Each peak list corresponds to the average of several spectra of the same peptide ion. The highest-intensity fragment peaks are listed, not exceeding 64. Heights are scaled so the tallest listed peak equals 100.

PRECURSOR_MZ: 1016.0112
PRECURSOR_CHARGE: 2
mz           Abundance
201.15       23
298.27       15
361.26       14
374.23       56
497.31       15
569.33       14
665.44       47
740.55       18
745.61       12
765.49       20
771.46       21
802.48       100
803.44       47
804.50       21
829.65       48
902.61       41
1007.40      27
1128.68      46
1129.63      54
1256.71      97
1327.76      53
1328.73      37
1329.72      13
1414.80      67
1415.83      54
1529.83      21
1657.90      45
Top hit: LFLAGDSAGANIVHDMLMR, very likely
Elemental formula: C88H143N25O26S2
Share of listed intensity explained: 75%
Cleavages seen: 8 of 18
Residues whose order the peaks leave open: L1-L3, A4-G5, G9-A10, N11-V13, D15-R19
What each peak is:
  374.23 b3
  665.44 y5
  765.49 y14^2
  802.48 y6
  803.44 y6 13C
  829.65 y16^2
  1007.40 prec-H2O^2
  1128.68 y9
  1256.71 y11
  1327.76 y12
  1328.73 y12 13C
  1414.80 y13
  1415.83 y13 13C
  1529.83 y14
  1657.90 y16

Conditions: Species: Zea mays. The peptide ions were fragmented by HCD. Expect fragment mass errors of up to 0.5 m/z.